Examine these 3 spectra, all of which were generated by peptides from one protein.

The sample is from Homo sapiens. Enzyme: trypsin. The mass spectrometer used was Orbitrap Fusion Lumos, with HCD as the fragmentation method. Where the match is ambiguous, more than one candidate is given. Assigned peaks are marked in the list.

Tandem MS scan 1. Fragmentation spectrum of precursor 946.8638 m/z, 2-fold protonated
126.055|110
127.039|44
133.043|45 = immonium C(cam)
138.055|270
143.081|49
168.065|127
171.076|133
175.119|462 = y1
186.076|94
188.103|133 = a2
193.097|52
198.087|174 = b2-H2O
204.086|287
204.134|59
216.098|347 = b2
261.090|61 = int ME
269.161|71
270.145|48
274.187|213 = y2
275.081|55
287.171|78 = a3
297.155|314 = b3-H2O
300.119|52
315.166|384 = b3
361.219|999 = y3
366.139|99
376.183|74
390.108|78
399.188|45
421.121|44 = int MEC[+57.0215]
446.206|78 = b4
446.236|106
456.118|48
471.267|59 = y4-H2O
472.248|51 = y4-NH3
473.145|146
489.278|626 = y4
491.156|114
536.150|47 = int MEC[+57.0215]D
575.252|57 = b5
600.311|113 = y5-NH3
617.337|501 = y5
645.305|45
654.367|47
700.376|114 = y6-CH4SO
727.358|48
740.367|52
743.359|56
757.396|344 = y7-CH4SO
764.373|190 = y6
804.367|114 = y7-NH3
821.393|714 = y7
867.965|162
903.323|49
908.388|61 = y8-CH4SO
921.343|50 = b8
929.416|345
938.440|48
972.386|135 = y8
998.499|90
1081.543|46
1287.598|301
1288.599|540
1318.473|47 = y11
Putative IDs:
#1 NTVMEC[+57.0215]DAC[+47.9847]GM[+15.9949]QQSVR | fairly confident, 90%

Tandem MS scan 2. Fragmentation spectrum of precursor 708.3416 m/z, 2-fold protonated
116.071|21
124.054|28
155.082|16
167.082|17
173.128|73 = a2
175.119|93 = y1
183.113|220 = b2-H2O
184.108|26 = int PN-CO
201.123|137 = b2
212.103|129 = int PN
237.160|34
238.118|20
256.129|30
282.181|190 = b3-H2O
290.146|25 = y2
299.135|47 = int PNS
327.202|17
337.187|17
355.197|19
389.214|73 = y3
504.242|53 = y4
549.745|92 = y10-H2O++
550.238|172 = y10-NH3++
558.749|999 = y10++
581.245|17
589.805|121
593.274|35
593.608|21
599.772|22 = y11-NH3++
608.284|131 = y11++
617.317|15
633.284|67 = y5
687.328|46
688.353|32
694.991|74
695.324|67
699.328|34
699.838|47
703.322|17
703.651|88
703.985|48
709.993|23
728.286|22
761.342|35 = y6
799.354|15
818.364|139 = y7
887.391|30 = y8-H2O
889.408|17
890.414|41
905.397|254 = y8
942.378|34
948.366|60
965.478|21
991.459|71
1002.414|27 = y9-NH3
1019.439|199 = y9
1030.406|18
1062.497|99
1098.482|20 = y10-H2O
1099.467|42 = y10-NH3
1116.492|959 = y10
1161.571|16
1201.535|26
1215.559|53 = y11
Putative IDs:
#1 VTVPNSGQEDVDR | confident, 99%

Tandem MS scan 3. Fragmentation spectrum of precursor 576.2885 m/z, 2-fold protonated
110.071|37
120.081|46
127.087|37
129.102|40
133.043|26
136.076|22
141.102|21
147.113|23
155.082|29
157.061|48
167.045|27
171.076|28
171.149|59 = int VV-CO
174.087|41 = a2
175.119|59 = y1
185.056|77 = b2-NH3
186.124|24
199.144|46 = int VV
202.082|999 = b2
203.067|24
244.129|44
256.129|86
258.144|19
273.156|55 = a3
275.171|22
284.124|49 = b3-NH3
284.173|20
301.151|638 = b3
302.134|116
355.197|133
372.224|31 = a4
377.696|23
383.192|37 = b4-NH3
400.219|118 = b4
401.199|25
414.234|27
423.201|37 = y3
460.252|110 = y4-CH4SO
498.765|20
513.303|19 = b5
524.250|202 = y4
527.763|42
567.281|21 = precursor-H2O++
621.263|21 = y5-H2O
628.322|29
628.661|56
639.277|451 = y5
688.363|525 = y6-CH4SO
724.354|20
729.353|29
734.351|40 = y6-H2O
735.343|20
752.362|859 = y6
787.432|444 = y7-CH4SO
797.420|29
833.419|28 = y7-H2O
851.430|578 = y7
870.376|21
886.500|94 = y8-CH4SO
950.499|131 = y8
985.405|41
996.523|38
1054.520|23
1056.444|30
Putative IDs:
#1 SNVVLDTTM[+15.9949]R | confident, 99%

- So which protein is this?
  Cartilage oligomeric matrix protein (COMP, P49747).

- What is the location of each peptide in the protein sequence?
  NTVMECDACGMQQSVR (64-79), VTVPNSGQEDVDR (293-305), SNVVLDTTMR (709-718).

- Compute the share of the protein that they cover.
  That is 39 of 757 residues, so 5%.